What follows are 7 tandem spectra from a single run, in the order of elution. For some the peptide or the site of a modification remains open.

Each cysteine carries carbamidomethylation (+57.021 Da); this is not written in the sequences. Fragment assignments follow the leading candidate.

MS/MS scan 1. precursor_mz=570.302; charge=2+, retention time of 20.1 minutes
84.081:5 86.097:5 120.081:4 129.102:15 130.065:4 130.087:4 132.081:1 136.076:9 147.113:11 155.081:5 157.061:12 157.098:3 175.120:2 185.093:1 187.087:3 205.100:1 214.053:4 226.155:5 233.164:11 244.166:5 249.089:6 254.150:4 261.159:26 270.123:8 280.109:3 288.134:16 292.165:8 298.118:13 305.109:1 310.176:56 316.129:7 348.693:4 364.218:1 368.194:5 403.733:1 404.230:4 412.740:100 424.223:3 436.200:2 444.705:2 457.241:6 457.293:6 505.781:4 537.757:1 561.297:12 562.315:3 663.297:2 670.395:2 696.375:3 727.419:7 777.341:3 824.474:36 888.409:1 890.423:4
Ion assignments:
K-NH3 immonium	84.081
y1-H2O	129.102
y1-NH3	130.087
y1	147.113
PG internal	155.081
GV internal	157.098
PGV internal	254.150
a2	288.134
b2-H2O	298.118
b2	316.129
y7 2+	364.218
PGVN internal	368.194
y8-NH3 2+	404.230
y8 2+	412.740
y4	457.293
y9 2+	505.781
precursor-H2O 2+	561.297
y6	670.395
y7	727.419
y8	824.474
Peptide call: EWPGVNPGRK, probable, 90%
From protein: Medium-chain specific acyl-CoA dehydrogenase, mitochondrial (PSYICH_LOCUS7886, A0A9P0G9H5) | Measured neutral mass: 1138.589 Da

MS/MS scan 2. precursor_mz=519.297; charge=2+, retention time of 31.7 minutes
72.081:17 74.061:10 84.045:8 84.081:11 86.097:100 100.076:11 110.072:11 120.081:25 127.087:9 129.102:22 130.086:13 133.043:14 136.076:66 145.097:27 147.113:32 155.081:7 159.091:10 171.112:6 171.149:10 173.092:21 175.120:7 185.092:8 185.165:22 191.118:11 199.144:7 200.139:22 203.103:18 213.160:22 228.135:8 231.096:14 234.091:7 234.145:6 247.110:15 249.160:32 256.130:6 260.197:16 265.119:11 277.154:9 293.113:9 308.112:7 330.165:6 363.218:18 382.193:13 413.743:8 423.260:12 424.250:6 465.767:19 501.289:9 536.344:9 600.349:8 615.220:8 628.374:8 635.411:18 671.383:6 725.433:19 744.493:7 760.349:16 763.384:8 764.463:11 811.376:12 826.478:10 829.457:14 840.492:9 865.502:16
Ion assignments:
V immonium	72.081
T immonium	74.061
E-H2O immonium	84.045
K-NH3 immonium	84.081
L/I immonium	86.097
y1-H2O	129.102
y1-NH3	130.086
Y immonium	136.076
a2	145.097
y1	147.113
b2-H2O	155.081
b2	173.092
b3-H2O	256.130
y2	260.197
TEV internal	330.165
y3	423.260
y7-H2O 2+	424.250
y4	536.344
y5	635.411
y7	865.502
Peptide call: ATTEVLYLK, confident, 99%
From protein: Ancient conserved domain protein 2 (PSYICH_LOCUS13405, A0A9P0DAV9) | Measured neutral mass: 1036.579 Da
Likely also present: CTTDHISAAGPWLK (3+), giving y5 600.349, b5 615.220, y6 671.383, y8 829.457

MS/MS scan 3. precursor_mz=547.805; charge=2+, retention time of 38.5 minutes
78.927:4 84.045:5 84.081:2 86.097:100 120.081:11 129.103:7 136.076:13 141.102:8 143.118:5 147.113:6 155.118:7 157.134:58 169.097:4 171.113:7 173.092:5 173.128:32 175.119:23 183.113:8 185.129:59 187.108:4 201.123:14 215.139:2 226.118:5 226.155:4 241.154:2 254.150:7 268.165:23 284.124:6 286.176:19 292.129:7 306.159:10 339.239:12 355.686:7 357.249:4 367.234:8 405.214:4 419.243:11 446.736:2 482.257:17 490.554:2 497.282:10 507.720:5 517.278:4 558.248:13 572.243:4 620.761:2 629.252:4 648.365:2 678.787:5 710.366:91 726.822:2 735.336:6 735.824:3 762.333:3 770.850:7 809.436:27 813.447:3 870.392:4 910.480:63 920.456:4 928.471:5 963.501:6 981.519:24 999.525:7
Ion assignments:
Q-NH3 immonium	84.045
L/I immonium	86.097
Y immonium	136.076
a2	157.134
AT internal	173.092
TV-CO internal	173.128
y1	175.119
TV-H2O internal	183.113
b2	185.129
TV internal	201.123
b3-H2O	268.165
b3	286.176
YQ internal	292.129
y2	306.159
y5 2+	355.686
b4-H2O	367.234
YQI internal	405.214
y3	419.243
y7-H2O 2+	446.736
y8-H2O 2+	482.257
y5	710.366
y6	809.436
y7	910.480
y8-H2O	963.501
y8	981.519
Peptide call: IATVYQIMR, confident, 98%
From protein: Vitellogenin (PSYICH_LOCUS4678, A0A9P0GB72) | Measured neutral mass: 1093.595 Da

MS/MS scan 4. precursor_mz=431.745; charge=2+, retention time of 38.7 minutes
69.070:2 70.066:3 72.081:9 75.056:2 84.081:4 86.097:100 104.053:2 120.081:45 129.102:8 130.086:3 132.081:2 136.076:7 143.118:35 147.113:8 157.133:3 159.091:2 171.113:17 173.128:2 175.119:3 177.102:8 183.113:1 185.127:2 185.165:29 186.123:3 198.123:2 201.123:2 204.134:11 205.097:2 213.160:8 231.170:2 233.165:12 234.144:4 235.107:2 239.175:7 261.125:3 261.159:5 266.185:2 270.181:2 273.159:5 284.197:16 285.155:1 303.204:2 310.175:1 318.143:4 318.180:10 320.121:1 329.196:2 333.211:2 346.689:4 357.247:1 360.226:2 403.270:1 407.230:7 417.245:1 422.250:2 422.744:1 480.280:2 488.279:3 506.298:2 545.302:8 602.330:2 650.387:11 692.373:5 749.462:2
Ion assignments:
K-NH3 immonium	84.081
L/I immonium	86.097
F immonium	120.081
y1-H2O	129.102
y1-NH3	130.086
a2	143.118
y1	147.113
b2	171.113
GF-CO internal	177.102
GF internal	205.097
y2	261.159
y5 2+	273.159
GNL internal	285.155
b3	318.180
y6 2+	346.689
y4	488.279
y5	545.302
b6	602.330
y6	692.373
Peptide call: LGFGNLNK, unlikely, 35%
Measured neutral mass: 861.475 Da
Likely also present: IVGLFVSK (2+), giving b2 213.160, y2 234.144, b3 270.181, y3 333.211, y4 480.280, y6 650.387

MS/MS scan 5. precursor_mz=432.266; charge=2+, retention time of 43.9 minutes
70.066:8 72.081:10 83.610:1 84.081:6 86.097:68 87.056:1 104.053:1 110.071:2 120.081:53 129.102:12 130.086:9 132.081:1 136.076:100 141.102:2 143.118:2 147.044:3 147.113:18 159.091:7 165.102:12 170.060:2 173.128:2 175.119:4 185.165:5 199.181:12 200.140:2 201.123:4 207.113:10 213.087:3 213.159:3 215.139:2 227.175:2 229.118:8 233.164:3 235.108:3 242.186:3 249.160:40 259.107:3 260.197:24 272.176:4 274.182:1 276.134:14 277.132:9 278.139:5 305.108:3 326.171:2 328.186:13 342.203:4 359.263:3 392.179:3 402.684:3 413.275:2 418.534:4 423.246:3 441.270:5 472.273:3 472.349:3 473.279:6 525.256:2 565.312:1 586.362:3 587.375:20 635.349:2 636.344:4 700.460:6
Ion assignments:
V immonium	72.081
K-NH3 immonium	84.081
L/I immonium	86.097
y1-H2O	129.102
y1-NH3	130.086
Y immonium	136.076
y1	147.113
LV-CO internal	185.165
LD-CO internal	201.123
LV internal	213.159
LD internal	229.118
y2-H2O	242.186
a2	249.160
y2	260.197
DLV internal	328.186
LDL internal	342.203
y3	359.263
b3	392.179
LDLV internal	441.270
y4	472.349
y5	587.375
y6	700.460
Peptide call: YLDLVIK, probable, 95%
From protein: Cytochrome P450 (PSYICH_LOCUS5214, A0A9P0CSS8) | Measured neutral mass: 862.517 Da

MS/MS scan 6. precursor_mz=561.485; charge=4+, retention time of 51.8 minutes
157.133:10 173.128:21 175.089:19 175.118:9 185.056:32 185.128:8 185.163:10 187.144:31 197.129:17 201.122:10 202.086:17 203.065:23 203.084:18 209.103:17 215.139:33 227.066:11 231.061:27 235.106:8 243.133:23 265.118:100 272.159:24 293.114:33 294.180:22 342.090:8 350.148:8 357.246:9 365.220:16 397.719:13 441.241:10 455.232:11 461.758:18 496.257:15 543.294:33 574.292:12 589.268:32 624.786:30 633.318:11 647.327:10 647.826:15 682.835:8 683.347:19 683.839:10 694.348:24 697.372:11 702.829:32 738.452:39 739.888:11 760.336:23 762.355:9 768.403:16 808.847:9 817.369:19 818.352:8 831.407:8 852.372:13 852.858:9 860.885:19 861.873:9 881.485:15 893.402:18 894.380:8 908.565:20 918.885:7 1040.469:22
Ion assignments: none
Peptide call: unknown
Measured neutral mass: 2241.911 Da

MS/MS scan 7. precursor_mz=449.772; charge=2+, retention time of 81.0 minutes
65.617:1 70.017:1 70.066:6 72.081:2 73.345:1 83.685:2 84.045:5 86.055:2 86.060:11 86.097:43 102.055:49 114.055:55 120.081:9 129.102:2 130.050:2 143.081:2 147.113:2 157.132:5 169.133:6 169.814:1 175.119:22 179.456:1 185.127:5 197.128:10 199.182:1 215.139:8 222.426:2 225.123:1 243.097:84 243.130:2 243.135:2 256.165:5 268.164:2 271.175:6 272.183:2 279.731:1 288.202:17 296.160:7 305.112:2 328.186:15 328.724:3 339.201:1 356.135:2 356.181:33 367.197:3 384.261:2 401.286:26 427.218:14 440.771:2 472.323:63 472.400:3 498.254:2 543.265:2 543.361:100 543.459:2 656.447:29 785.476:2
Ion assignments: none
Peptide call: no peptide assigned
Measured neutral mass: 897.529 Da

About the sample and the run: Species: Psylliodes chrysocephalus. Recorded for this sample: material: whole body, adult females (pool of 4). enzyme=trypsin. Run on Q Exactive, fragmented with HCD.